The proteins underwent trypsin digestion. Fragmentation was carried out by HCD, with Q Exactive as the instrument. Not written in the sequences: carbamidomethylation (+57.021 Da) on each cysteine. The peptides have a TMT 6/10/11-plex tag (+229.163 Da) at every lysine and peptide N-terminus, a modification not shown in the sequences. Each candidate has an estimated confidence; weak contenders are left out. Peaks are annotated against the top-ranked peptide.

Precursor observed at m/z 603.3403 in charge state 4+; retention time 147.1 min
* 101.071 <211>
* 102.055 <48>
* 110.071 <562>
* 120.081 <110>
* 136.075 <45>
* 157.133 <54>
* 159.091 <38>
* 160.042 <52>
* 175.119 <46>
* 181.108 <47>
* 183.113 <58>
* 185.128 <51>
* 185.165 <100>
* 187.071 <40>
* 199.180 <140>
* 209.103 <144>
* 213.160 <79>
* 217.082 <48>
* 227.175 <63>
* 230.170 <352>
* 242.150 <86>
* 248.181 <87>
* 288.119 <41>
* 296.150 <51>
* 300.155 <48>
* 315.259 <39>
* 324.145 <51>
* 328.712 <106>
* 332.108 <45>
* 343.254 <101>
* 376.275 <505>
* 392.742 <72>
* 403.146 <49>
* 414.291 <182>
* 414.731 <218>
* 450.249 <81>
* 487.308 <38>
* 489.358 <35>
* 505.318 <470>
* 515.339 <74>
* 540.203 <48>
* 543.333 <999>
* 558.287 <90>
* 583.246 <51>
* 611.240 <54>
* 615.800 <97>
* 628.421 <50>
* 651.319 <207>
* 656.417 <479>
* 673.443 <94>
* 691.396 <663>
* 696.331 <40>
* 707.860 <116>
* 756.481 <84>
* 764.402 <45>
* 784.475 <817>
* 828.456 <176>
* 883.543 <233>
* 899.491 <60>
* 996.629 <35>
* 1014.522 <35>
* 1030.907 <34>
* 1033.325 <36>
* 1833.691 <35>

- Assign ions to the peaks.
  101.071 -> imm. Q, 102.055 -> imm. E, 110.071 -> imm. H, 157.133 -> LA-CO internal, 159.091 -> imm. W, 181.108 -> AH-CO internal, 185.128 -> LA internal, 185.165 -> VL-CO internal, 187.071 -> AD internal, 199.180 -> LL-CO internal, 209.103 -> AH internal, 213.160 -> VL internal, 217.082 -> DT internal, 227.175 -> LL internal, 230.170 -> whole tag, 242.150 -> LQ internal, 288.119 -> ADT internal, 296.150 -> HW-CO internal, 300.155 -> LAD internal, 315.259 -> a1, 324.145 -> HW internal, 332.108 -> DTD internal, 343.254 -> b1, 376.275 -> y1, 403.146 -> ADTD internal, 414.291 -> b2, 414.731 -> y4++, 450.249 -> y5++, 487.308 -> y2-H2O, 505.318 -> y2, 515.339 -> a3, 543.333 -> b3, 558.287 -> y7++, 615.800 -> y8++, 628.421 -> a4, 651.319 -> y9++, 656.417 -> b4, 691.396 -> y3, 707.860 -> y10++, 756.481 -> a5, 764.402 -> y11++, 784.475 -> b5, 828.456 -> y4, 883.543 -> b6, 899.491 -> y5, 996.629 -> b7, 1014.522 -> y6

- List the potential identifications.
  LAELQVLLADTDAHWEK
Probability correct: 99%

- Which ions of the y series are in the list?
  y1, y2, y3, y4, y5, y6, y7, y8, y9, y10 and y11.

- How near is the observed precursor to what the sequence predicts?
  m/z (calc) = 603.3400; error = +0.5 ppm.

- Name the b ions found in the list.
  b1, b2, b3, b4, b5, b6 and b7.